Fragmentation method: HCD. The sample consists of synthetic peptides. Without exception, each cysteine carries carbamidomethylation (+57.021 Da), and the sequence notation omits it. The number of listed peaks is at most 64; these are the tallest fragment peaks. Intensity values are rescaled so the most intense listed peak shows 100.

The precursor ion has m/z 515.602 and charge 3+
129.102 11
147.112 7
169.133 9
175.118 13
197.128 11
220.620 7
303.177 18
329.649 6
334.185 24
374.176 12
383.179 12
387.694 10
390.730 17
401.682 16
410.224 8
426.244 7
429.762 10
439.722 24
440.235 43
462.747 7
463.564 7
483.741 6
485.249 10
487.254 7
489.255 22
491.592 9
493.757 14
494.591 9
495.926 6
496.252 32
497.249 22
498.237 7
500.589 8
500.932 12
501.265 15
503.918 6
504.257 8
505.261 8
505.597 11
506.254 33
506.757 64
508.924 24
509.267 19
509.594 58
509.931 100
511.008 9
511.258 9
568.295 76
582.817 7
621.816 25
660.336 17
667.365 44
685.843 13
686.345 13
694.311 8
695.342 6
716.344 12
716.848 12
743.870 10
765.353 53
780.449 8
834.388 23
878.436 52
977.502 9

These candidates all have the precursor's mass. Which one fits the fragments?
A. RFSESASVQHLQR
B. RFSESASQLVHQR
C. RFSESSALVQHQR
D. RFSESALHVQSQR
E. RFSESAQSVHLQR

RFSESSALVQHQR, choice C. b and y ions matched in the spectrum: 8 for A, 10 for B, 19 for C, 4 for D and 4 for E.

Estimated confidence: 0.99
Labelled peaks: y1 = 175.118, y3^2+ = 220.620, y2 = 303.177, y5^2+ = 334.185, b7^2+ = 383.179, y6^2+ = 390.730, y7^2+ = 426.244, b8^2+ = 439.722, y3 = 440.235, b9^2+ = 489.255, precursor-18^3+ = 509.594, precursor-17^3+ = 509.931, y4 = 568.295, b11^2+ = 621.816, y5 = 667.365, b12^2+ = 685.843, b12^2+ iso1 = 686.345, b6 = 694.311, b7 = 765.353, y6 = 780.449, b8 = 878.436, b9 = 977.502